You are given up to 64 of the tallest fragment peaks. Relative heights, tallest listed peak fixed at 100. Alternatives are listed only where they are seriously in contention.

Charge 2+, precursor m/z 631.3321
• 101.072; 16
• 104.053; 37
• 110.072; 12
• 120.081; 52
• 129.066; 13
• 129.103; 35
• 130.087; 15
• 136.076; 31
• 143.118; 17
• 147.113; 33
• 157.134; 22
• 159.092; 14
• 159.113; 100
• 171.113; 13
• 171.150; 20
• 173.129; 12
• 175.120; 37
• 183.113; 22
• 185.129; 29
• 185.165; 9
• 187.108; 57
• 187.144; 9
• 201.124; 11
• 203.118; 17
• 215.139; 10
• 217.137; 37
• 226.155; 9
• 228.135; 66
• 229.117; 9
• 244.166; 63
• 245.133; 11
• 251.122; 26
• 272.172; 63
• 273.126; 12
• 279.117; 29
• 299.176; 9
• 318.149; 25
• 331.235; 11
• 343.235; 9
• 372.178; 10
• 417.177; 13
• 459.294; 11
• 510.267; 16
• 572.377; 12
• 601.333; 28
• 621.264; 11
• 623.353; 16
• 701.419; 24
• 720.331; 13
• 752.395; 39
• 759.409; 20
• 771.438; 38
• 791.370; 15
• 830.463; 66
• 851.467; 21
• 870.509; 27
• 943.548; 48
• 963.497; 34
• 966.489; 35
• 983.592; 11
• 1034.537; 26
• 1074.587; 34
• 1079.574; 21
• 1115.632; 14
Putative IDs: {"GAVAGFTEWVPK": "firm"}
Elemental formula: C60H88N14O16
Error: -0.5 ppm
Source protein: START domain-containing protein (Tb11.02.4250, Q385D0)
Protein positions: 242-253
Organism: Trypanosoma brucei
Measured neutral mass: 1260.650 Da
Fragment ions: b3 228.135; y2 244.166; imm F 120.081; y1-H2O 129.103; y8 963.497; y1 147.113; y9 1034.537; y6 759.409; a2 101.072; y1-NH3 130.087; imm W 159.092; internal TEW 417.177; b2 129.066; y3 343.235; y2-H2O 226.155; b4 299.176

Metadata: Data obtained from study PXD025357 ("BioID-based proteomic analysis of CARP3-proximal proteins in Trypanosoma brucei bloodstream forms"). Source species: Trypanosoma brucei. Sample details: material: cells; time: bloodstream form. enzyme=trypsin. For these measurements the instrument was Q Exactive. The software merged each recognised isotope cluster into one peak at charge 1.